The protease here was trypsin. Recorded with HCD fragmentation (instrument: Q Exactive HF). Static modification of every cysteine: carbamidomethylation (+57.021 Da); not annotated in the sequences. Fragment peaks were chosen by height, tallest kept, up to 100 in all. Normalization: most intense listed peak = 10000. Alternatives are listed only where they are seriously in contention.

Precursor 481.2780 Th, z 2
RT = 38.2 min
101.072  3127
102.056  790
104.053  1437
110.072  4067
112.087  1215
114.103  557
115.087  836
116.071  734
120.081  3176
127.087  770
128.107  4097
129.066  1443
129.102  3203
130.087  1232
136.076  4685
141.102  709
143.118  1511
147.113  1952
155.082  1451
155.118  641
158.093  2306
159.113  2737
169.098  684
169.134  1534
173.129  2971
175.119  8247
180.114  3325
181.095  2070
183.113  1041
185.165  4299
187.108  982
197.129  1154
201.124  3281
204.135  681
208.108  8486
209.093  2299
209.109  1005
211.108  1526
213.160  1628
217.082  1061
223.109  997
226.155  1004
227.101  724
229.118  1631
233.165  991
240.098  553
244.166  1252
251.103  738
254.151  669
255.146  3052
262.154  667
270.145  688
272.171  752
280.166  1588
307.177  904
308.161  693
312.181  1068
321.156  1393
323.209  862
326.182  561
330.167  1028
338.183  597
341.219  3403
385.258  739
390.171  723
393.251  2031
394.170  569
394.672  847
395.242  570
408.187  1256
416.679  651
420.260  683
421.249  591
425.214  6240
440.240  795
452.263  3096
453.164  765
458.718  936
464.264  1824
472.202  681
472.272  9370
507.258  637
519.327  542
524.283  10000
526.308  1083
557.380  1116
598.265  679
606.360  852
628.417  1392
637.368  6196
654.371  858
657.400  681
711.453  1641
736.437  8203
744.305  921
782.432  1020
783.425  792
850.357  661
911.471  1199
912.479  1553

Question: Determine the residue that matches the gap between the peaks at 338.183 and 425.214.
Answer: Between the peaks lies a gap of 87.031, matching serine (S), for which the residue mass is 87.032.

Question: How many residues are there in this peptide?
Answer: Length: 8 residues.

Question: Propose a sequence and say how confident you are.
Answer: QPVIVSYR
Est. probability: 99%
Other contenders: none in contention

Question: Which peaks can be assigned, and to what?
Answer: 101.07: a1, 112.09: imm(R-NH3), 136.08: imm(Y), 158.09: y1-NH3, 159.11: int VS-CO, 169.10: int VS-H2O, 169.13: int PV-CO, 175.12: y1, 185.17: int VI-CO, 187.11: int VS, 197.13: int PV, 208.11: b2-H2O, 209.09: b2-NH3, 209.11: b2-H2O 13C, 213.16: int VI, 223.11: int SY-CO, 251.10: int SY, 307.18: b3-H2O, 308.16: b3-NH3, 321.16: y2-NH3, 338.18: y2, 408.19: y3-NH3, 420.26: b4-H2O, 421.25: b4-NH3, 425.21: y3, 472.27: parent-H2O++, 507.26: y4-NH3, 519.33: b5-H2O, 524.28: y4, 606.36: b6-H2O, 637.37: y5, 736.44: y6

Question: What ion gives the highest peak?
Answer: Identity of m/z 524.283: y4 - the last 4 residues (VSYR), charge 1+.

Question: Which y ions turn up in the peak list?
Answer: y1, y2, y3, y4, y5 and y6.